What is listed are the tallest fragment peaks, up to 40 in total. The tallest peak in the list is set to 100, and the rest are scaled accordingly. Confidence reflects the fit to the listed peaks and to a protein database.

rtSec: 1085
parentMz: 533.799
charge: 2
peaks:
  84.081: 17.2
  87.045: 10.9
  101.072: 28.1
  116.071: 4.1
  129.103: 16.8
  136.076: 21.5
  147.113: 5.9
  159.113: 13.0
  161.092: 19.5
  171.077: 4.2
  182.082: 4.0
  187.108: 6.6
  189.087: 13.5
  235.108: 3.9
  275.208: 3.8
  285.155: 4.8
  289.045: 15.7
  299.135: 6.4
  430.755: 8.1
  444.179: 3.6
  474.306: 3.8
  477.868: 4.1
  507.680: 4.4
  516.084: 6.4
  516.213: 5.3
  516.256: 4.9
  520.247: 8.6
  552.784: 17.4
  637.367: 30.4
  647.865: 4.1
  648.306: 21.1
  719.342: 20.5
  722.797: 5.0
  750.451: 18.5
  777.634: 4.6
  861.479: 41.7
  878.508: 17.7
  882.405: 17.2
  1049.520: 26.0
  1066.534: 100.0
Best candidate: STQIYQAKK
Est. probability: 99%
Monoisotopic mass: 1065.5819 Da
Backbone bonds with an ion: 6 of 8
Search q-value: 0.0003
Protein: Proto-oncogene tyrosine-protein kinase ROS (ROS1, P08922)
Neutral mass: 1065.583 Da
Order not fixed by the main ion series: S1-T2, Q6-A7
Peak labels: 147.113 y1; 275.208 y2; 474.306 y4; 637.367 y5; 750.451 y6; 878.508 y7; 189.087 b2; 129.103 y1-H2O; 861.479 y7-NH3; 171.077 b2-H2O; 299.135 b3-H2O; 161.092 a2; 84.081 K-NH3 immonium; 101.072 Q immonium; 136.076 Y immonium

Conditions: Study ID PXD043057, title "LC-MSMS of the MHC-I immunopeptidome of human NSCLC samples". Sample organism: Homo sapiens. The sample: material: lung tumor tissue; clinical group: non-small cell lung carcinoma; extract: MHC class I immunoprecipitation (W6/32), eluted peptides. These peptides were analyzed without prior protease digestion. Spectra were acquired on orbitrap.